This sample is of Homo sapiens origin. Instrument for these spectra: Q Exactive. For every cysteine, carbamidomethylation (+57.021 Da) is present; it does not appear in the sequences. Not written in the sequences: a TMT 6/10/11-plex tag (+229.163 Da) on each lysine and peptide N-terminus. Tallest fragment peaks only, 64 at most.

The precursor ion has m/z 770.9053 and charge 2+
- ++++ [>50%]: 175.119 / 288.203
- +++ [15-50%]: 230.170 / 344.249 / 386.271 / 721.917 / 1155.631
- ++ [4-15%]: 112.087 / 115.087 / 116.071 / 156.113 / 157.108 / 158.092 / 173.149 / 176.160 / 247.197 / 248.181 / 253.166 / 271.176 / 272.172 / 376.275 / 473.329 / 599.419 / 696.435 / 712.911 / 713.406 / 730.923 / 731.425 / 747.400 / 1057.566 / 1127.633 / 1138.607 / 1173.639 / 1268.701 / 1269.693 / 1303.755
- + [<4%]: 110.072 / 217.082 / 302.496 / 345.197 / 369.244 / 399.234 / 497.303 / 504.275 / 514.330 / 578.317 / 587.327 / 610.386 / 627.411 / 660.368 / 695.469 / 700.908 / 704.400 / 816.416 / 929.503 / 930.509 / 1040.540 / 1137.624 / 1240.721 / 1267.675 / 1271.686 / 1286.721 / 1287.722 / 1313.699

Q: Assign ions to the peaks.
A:
ion	m/z
y1	175.119
y2	288.203
y4	504.275
y6	660.368
y7	747.400
b1	386.271
b2	514.330
b3	627.411
y1-H2O	157.108
y1-NH3	158.092
y2-NH3	271.176
y3-H2O	399.234
y8-H3PO4	816.416
y9-H3PO4	929.503
y10-H3PO4	1057.566
b2-NH3	497.303
b3-NH3	610.386
b4-H3PO4	696.435
b9-H3PO4	1155.631
b9-H3PO4^2	578.317
a3	599.419
precursor-H3PO4^2	721.917
int(SE)	217.082
immonium R-NH3	112.087
tag ion	230.170
y9-H3PO4 13C	930.509

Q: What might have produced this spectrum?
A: {"RQLS[+79.9663]SGVSEIR": "fairly confident"}

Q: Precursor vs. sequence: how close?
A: Using the theoretical m/z of 770.9059, one obtains an error of -0.8 ppm.

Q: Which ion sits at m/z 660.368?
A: What appears at m/z 660.368 is y6, namely the last 6 residues (GVSEIR), charge 1+.